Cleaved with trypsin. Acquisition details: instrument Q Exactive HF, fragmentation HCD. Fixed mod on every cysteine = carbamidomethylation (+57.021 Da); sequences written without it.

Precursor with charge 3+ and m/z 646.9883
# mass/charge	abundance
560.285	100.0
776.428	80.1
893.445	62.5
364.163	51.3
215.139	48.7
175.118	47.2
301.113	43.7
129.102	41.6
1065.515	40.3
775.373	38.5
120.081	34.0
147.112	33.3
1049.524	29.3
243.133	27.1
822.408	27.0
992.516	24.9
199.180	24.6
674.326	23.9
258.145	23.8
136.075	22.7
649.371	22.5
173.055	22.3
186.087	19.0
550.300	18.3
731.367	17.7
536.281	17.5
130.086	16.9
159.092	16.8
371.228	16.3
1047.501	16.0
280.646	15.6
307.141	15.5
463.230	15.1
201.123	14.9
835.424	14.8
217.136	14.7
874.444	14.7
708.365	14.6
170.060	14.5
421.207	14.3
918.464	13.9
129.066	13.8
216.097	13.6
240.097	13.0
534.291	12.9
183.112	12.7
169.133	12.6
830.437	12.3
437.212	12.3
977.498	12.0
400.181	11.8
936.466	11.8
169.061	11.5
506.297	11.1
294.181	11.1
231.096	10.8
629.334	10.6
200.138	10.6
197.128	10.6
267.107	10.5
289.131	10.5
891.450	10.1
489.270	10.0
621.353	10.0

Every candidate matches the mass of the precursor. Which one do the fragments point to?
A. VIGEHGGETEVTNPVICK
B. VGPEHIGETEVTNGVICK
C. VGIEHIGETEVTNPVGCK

C, VGIEHIGETEVTNPVGCK. Matched b and y ions by option: 3 for A, 2 for B and 14 for C.

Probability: 99%
Explained peaks: a2 = 129.102; y1-17 = 130.086; y1 = 147.112; y5^2+ = 280.646; y2-18 = 289.131; y2 = 307.141; y3 = 364.163; GIEH internal = 437.212; y4 = 463.230; b5 = 536.281; y5 = 560.285; b6 = 649.371; y6 = 674.326; y7 = 775.373; b8 = 835.424; y8 = 874.444; b9-18 = 918.464; b9 = 936.466; b10-18 = 1047.501; b10 = 1065.515